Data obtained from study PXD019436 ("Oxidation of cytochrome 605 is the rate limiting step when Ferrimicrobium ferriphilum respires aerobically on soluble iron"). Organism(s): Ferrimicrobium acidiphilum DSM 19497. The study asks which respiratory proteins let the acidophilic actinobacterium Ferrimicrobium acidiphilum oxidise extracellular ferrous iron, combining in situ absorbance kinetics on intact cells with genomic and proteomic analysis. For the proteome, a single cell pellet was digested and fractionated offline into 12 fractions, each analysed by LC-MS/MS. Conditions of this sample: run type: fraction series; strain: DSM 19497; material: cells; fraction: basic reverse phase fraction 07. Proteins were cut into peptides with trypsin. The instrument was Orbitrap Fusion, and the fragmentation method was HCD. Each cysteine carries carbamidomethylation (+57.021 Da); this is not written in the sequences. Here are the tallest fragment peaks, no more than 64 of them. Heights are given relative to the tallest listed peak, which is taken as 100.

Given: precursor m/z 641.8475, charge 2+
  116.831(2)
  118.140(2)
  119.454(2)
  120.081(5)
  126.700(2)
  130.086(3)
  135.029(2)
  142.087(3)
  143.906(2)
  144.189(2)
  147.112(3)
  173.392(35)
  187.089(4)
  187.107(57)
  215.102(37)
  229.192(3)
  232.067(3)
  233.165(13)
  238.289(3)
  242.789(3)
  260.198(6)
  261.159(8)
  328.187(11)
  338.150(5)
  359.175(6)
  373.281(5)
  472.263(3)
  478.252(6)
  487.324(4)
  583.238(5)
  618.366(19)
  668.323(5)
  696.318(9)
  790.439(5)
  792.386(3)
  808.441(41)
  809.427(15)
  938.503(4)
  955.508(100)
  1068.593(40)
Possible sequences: none found
Neutral mass: 1281.680 Da